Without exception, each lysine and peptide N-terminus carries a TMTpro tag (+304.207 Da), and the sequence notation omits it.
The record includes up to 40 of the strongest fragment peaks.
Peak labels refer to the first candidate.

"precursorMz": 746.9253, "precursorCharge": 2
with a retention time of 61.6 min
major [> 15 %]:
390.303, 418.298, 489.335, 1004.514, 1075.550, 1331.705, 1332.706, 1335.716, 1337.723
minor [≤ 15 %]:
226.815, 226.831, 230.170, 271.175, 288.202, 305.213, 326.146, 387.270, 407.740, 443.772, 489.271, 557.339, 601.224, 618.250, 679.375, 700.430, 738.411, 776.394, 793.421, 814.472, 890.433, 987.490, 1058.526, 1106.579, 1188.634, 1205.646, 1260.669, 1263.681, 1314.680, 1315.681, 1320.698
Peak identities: 288.202 [y2+]; 387.270 [y3+]; 679.375 [y5+]; 793.421 [y6+]; 1004.514 [y8+]; 1075.550 [y9+]; 418.298 [b1+]; 489.335 [b2+]; 700.430 [b4+]; 814.472 [b5+]; 1106.579 [b7+]; 1205.646 [b8+]; 271.175 [y2-NH3+]; 776.394 [y6-NH3+]; 890.433 [y7-NH3+]; 987.490 [y8-NH3+]; 1058.526 [y9-NH3+]; 390.303 [a1+]; 738.411 [p-NH3++]; 326.146 [internal-PNN]; 618.250 [internal-PNNYE]; 305.213 [tag ion]
Suggested sequence: IAPNNYEVLR - confident, 99%
Modified residues: only the fixed ones | Molecular formula: C61[13C]7H110N16[15N]2O19 | Mass error: -0.6 ppm | Protein's organism: Bdellovibrio bacteriovorus

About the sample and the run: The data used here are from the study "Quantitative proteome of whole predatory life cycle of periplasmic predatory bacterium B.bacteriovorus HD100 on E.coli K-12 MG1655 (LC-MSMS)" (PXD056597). This one is from Bdellovibrio bacteriovorus HD100. The sample: strain: HD100 and K-12 MG1655; material: cell pellet; genotype: wild type; medium: Ca/HEPES buffer. Enzymatic digestion was performed using trypsin. Instrument used: Orbitrap Fusion Lumos.